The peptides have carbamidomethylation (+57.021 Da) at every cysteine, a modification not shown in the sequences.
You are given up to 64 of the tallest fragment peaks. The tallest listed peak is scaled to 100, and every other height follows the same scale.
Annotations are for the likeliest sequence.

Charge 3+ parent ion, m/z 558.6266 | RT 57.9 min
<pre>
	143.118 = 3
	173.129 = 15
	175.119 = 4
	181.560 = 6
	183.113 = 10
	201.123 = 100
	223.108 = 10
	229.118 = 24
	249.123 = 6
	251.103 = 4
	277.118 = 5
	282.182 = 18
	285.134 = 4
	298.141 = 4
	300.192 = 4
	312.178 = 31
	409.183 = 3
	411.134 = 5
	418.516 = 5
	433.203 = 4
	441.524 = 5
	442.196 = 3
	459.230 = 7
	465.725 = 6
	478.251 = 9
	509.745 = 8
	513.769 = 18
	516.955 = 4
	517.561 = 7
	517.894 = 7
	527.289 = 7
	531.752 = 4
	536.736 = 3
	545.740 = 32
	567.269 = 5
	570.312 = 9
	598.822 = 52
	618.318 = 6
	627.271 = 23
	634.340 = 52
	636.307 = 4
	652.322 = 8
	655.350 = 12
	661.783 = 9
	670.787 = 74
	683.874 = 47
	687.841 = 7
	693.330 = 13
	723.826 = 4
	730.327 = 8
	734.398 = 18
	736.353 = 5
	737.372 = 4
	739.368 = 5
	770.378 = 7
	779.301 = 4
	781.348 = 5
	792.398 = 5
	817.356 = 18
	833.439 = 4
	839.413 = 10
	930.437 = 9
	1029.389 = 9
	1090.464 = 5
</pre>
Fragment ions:
ion	m/z
y1	175.119
y9^2	531.752
y10^2	567.269
y12^2	652.322
y13^2	687.841
y14^2	737.372
b2	201.123
b3	300.192
b2-H2O	183.113
b3-H2O	282.182
a2	173.129
Ranked matches:
  VTVAGLAGKDP[Oxidation]VQCSR: 0.35
  something else: 0.65

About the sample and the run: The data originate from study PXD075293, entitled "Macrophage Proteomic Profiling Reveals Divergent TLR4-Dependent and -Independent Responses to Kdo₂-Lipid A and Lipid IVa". Sample species: Mus musculus. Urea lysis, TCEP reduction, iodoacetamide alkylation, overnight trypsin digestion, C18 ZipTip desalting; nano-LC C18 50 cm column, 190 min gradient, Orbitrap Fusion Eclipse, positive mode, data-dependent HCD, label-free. Sample conditions: strain: immortalized bone-marrow-derived macrophages (iBMDM); material: cells; genotype: wild type; treatment: Pam3CSK4 priming then transfected Kdo2-lipid A (double stimulation); time: 6 h priming then 24 h transfection. The sample was digested using trypsin. Fragmentation technique: HCD.